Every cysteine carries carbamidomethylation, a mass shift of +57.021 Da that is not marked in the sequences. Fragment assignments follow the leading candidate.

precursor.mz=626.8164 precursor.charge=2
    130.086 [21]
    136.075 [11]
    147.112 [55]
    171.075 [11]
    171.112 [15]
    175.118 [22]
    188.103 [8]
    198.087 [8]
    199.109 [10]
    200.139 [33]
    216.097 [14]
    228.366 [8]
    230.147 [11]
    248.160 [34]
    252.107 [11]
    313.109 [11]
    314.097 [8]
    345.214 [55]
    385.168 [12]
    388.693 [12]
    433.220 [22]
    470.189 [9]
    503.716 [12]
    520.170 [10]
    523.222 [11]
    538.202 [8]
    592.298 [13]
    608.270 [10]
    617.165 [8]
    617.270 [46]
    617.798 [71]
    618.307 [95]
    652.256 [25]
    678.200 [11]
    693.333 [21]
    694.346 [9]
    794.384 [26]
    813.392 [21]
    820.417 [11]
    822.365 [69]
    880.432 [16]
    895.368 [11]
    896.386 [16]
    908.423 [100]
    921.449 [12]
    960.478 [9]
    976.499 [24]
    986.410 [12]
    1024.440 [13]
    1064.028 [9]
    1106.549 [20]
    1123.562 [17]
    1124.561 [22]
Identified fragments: 147.112 y1, 248.160 y2, 345.214 y3, 820.417 y7, 433.220 b3, 693.333 b5, 794.384 b6, 908.423 b7, 130.086 y1-NH3, 230.147 y2-H2O, 388.693 b6-H2O^2, 880.432 a7, 618.307 precursor-NH3^2, 171.112 PT-CO internal, 188.103 TN-CO internal, 198.087 TN-H2O internal, 199.109 PT internal, 216.097 TN internal, 136.075 immonium Y
Rank 1: RFEPYTNPTK [high, 99%]
PTMs: none
Monoisotopic mass: 1251.6248 Da
Error: -5.2 ppm
Share of listed intensity explained: 47%
Bonds covered: 6 of 9
Specificity: one end was not made by the enzyme
Residues whose order the peaks leave open: R1-E3, P4-Y5

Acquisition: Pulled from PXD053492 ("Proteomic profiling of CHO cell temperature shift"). Sample origin: Cricetulus griseus. Recorded for this sample: strain: CHO-K1 (monoclonal antibody producing); material: cells; medium: SFM-II; treatment: temperature shift to 31 °C. Proteolysis was carried out with trypsin. Acquisition: HCD on Orbitrap Eclipse.